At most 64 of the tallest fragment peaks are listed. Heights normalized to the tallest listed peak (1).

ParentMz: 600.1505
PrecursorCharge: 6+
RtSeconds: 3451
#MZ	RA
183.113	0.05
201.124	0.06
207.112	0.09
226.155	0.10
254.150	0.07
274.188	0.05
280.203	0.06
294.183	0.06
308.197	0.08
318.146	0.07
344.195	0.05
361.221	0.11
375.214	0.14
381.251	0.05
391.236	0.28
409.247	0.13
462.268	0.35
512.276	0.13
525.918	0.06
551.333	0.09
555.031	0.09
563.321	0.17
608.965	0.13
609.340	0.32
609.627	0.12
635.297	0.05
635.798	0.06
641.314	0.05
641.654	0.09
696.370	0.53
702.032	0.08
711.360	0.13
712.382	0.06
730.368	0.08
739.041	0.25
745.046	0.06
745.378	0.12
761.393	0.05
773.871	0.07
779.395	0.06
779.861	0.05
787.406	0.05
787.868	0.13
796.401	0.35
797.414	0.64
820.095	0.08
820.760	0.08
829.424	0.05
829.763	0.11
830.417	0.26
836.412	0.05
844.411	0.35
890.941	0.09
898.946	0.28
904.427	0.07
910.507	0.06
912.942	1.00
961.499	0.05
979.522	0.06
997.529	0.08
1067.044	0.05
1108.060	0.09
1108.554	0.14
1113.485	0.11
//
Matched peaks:
y2 +VR: 274.188
y3 +S: 361.221
y4 +T: 462.268
y5 +F: 609.340
y6 +S: 696.370
y7 +T: 797.414
y8 +L: 910.507
y9 +S: 997.529
b3 +AFR: 375.214
b4 +H: 512.276
b9: 1113.485
b10(2+) +R: 635.297
b13(2+) +PHA: 787.868
b21(3+): 796.401
b22(3+) +V: 829.424
y3-17: 344.195
y7-18: 779.395
y9-18: 979.522
internal PPL: 308.197
internal PPLT: 409.247
b10(2+) 13C: 635.798
b22(3+) 13C: 829.763
Peptide call: AFRHPEEMDRPHAPHPPLTP(+15.99)GVLSLTSFTSVR [toss-up, 50%]; alternatively AFRHPEEM(+15.99)DRPHAPHPPLTPGVLSLTSFTSVR [long shot, 25%]; alternatively AFRHPEEMDRPHAPH(+15.99)PPLTPGVLSLTSFTSVR [long shot, 10%]
Precursor neutral mass: 3594.859 Da

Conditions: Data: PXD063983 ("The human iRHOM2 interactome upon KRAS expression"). Species: Homo sapiens. Anti-HA immunoprecipitation from DDM RIPA lysates; on-bead urea denaturation, TCEP/chloroacetamide, LysC/trypsin digest, HLB desalting; nanoLC C18 50 cm, 60 min gradient, Q Exactive DDA top10 HCD. The sample: material: cells (anti-HA immunoprecipitate); genotype: HA-iRhom2 wild type; treatment: KRAS G12V expression; medium: DMEM high glucose with 10% FBS; extract: anti-HA pull-down, on-bead tryptic digest. Digestion enzyme: trypsin. Fragment spectra were generated by HCD and measured on Q Exactive.